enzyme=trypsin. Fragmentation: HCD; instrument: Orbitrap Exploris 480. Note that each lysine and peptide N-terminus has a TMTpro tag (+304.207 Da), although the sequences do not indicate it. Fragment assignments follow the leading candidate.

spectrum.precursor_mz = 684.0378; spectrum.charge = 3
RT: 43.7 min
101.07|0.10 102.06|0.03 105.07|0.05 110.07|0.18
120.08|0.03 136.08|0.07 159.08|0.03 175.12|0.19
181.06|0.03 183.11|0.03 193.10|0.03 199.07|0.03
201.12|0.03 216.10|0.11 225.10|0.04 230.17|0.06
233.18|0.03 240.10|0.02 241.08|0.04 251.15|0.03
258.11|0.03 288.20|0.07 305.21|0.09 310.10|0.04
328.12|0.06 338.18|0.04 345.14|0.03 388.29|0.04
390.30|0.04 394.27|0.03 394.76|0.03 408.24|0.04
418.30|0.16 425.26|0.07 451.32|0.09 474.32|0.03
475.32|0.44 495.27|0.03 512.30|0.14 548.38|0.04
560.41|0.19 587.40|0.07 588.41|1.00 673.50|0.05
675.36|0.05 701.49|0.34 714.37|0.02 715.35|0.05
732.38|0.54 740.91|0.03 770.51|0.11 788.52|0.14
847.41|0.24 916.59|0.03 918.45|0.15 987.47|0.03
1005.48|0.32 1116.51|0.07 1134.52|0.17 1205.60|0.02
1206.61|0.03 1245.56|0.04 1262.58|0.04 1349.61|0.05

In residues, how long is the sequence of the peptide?
Peptide length = 16 residues.

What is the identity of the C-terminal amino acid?
That is arginine (R).

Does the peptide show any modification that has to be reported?
The answer is no.

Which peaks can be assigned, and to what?
175.12 (y1 +R) | 288.20 (y2 +L) | 425.26 (y3 +H) | 512.30 (y4 +S) | 675.36 (y5 +Y) | 338.18 (y5++) | 732.38 (y6 +G) | 847.41 (y7 +D) | 918.45 (y8 +A) | 1005.48 (y9 +S) | 1134.52 (y10 +E) | 1262.58 (y11 +Q) | 1349.61 (y12 +S) | 418.30 (b1 +L) | 475.32 (b2 +G) | 588.41 (b3 +L) | 701.49 (b4 +L) | 788.52 (b5 +S) | 916.59 (b6 +Q) | 408.24 (y3-NH3) | 495.27 (y4-NH3) | 714.37 (y6-H2O) | 715.35 (y6-NH3) | 987.47 (y9-H2O) | 1116.51 (y10-H2O) | 1245.56 (y11-NH3) | 770.51 (b5-H2O) | 390.30 (a1) | 560.41 (a3) | 673.50 (a4) | 159.08 (int. SA) | 183.11 (int. LS-H2O) | 201.12 (int. LS) | 216.10 (int. SQ) | 225.10 (int. SH) | 240.10 (int. QE-H2O) | 251.15 (int. HL) | 258.11 (int. QE) | 345.14 (int. SQE) | 101.07 (immonium Q) | 102.06 (immonium E) | 110.07 (immonium H) | 136.08 (immonium Y) | 305.21 (tag ion)

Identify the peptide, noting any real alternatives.
LGLLSQESADGYSHLR [0.99]